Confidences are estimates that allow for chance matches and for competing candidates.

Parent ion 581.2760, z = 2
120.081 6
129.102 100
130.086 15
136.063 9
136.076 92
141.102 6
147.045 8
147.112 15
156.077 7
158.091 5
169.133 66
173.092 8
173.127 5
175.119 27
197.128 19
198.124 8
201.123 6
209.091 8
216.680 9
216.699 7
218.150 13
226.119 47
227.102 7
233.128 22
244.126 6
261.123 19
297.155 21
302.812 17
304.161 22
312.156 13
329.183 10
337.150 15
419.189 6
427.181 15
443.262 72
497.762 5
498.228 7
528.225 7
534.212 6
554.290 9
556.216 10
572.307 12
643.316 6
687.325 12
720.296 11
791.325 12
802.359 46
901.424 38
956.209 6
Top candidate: YPVDDEPQAK - very high
Modified residues: none; Molecular formula: C51H76N12O19; Calculated monoisotopic mass: 1160.5350 Da; Precursor mass error: +2.1 ppm; Matched intensity: 75%; Backbone bonds with an ion: 7 of 9; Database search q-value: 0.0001; Precursor neutral mass: 1160.537 Da; Specificity: one end was not made by the enzyme; Order taken from the database: Y1-P2, P7-Q8
Fragment ions:
| m/z | ion |
|---|---|
| 147.112 | y1 |
| 218.150 | y2 |
| 443.262 | y4 |
| 572.307 | y5 |
| 687.325 | y6 |
| 802.359 | y7 |
| 901.424 | y8 |
| 261.123 | b2 |
| 129.102 | y1-H2O |
| 130.086 | y1-NH3 |
| 201.123 | y2-NH3 |
| 329.183 | y3-NH3 |
| 554.290 | y5-H2O |
| 233.128 | a2 |
| 169.133 | int(PV-CO) |
| 197.128 | int(PV) |
| 198.124 | int(PQ-CO) |
| 209.091 | int(EP-H2O) |
| 226.119 | int(PQ) |
| 227.102 | int(EP) |
| 297.155 | int(PQA) |
| 312.156 | int(PVD) |
| 427.181 | int(PVDD) |
| 136.076 | imm(Y) |

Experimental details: Conditions of this sample: material: conidial surface peptides (trypsin shaving); medium: potato dextrose agar. Digest: trypsin. Spectra from Q Exactive HF.